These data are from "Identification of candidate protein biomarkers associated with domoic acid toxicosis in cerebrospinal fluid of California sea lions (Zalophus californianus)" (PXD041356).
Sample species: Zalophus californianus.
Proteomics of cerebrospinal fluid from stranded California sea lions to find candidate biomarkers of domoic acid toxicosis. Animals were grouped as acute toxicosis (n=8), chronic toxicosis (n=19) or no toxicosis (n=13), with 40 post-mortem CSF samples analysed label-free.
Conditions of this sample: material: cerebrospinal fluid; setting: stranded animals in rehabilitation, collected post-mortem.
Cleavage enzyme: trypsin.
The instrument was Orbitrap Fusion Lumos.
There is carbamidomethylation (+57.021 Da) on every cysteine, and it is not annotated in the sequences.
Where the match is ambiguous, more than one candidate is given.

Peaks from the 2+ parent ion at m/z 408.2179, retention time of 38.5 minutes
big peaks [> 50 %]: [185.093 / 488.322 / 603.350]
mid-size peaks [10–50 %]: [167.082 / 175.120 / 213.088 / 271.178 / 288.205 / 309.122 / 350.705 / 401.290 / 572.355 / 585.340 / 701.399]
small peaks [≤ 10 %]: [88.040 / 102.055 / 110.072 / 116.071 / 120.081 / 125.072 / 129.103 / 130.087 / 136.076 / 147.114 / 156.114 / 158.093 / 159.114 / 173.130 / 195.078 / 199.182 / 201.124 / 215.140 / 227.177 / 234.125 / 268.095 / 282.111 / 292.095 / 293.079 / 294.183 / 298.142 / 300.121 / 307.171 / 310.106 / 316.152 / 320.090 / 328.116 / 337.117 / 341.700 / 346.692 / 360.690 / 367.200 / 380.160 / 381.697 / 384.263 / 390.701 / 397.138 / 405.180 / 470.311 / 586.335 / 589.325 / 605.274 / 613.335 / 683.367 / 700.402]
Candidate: DPDSILR
Estimated probability: 99%
Modified residues: none
Monoisotopic mass: 814.4185 Da
Precursor mass error: +3.4 ppm
Explained intensity: 70%
Cleavages seen: 6 of 6
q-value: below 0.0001
Protein match: Aspartate aminotransferase (GOT1, A0A6J2D9P4)
Location: 277-283
Precursor neutral mass: 814.421 Da
Peak annotations: 175.12 y1; 288.21 y2; 401.29 y3; 488.32 y4; 603.35 y5; 700.40 y6; 350.71 y6++; 213.09 b2; 328.12 b3; 158.09 y1-NH3; 271.18 y2-NH3; 384.26 y3-NH3; 470.31 y4-H2O; 585.34 y5-H2O; 341.70 y6-H2O++; 195.08 b2-H2O; 310.11 b3-H2O; 397.14 b4-H2O; 88.04 a1; 185.09 a2; 300.12 a3; 173.13 int. SI-CO; 199.18 int. IL-CO; 201.12 int. SI; 227.18 int. IL; 298.14 int. DSI-H2O; 316.15 int. DSI